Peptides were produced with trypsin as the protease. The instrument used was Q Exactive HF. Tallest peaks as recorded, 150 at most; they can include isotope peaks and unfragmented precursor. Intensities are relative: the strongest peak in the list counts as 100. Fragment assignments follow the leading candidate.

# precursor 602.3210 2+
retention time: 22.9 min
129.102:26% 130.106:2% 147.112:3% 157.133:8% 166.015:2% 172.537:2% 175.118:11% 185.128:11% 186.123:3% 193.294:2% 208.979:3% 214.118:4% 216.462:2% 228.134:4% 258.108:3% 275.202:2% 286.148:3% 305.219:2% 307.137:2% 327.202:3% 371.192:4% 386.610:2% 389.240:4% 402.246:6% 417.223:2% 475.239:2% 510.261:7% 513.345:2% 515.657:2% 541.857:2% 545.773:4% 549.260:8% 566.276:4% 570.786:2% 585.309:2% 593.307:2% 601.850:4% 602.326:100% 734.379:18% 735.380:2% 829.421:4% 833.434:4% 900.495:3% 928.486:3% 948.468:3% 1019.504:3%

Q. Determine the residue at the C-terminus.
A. It is arginine (R).

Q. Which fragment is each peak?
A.
y1 +R	175.118
y5	549.260
y7 +GK	734.379
y8 +V	833.434
y8²⁺	417.223
y9 +D	948.468
y10 +A	1019.504
y10²⁺	510.261
y11²⁺ +A	545.773
b2 +LA	185.128
b4 +AD	371.192
b10	900.495
y2-H2O	286.148
a2	157.133
precursor-H2O²⁺	593.307
internal GK	186.123
internal AAD	258.108
y7 iso1	735.380

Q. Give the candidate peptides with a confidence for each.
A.
#1 LAADVGKSGTER - 0.99

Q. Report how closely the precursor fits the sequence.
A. Theoretical m/z 602.3200; mass error +1.6 ppm.

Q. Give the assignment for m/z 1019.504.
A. The annotation at m/z 1019.504 is y10, which stands for the last 10 residues (ADVGKSGTER), charge 1+.

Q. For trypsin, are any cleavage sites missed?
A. 1: after K7.